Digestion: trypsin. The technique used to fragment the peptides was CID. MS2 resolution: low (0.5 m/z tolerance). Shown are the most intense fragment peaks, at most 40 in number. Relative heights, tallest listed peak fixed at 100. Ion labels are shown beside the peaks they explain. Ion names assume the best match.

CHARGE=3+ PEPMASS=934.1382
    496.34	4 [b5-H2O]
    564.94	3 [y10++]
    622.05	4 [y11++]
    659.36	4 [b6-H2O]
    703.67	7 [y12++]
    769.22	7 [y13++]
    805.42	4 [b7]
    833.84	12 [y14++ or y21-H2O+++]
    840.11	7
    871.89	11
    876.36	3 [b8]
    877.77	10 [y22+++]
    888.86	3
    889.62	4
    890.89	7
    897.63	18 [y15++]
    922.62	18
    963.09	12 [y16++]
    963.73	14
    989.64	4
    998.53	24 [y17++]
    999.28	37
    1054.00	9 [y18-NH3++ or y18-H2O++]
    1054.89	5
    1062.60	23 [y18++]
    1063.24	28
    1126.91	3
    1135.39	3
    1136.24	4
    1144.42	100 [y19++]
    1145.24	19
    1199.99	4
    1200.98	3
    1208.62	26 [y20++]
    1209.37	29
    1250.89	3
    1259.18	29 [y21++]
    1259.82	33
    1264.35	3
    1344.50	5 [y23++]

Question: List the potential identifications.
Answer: LGLTEYQAMQEMYNGIKEIIQAEK, confident, 99%

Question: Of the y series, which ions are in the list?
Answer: y10, y11, y12, y13, y15, y16, y17, y18, y19, y20, y21, y22 and y23.

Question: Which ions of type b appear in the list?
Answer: b7 and b8.

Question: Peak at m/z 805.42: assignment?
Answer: The signal at m/z 805.42 is annotated b7: the first 7 residues (LGLTEYQ), charge 1+.

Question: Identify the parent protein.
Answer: Arginine kinase (A0A8W8JJL1), residues 349 to 372 (not unique: other genes encoding it, 7).